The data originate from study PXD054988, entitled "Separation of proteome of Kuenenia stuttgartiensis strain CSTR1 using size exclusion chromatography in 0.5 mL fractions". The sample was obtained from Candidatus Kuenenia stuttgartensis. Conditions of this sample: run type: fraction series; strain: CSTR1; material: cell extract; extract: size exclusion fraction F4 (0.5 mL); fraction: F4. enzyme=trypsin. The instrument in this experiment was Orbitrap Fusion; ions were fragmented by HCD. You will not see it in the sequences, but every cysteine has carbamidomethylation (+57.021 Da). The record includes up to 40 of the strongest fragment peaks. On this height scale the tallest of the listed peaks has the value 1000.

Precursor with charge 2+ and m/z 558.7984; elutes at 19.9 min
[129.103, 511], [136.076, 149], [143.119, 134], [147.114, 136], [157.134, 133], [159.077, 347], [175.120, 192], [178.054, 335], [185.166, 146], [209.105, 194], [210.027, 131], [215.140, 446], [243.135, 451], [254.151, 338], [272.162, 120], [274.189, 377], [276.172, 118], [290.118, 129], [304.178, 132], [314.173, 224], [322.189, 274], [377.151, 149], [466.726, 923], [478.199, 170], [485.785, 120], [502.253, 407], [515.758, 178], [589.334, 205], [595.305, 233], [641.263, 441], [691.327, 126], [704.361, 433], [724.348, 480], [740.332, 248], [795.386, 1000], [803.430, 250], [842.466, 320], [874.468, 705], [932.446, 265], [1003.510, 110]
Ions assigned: 175.120 = y1, 274.189 = y2, 589.334 = y5, 704.361 = y6, 803.430 = y7, 874.468 = y8, 1003.510 = y9, 243.135 = b2, 314.173 = b3, 215.140 = a2
ID: LEAVDTVDVR
Confidence: secure
Runners-up: n/a
Chemical formula: C47H81N13O18
Theoretical neutral mass: 1115.5823 Da
Explained intensity: 29%
Bond coverage: 7 of 9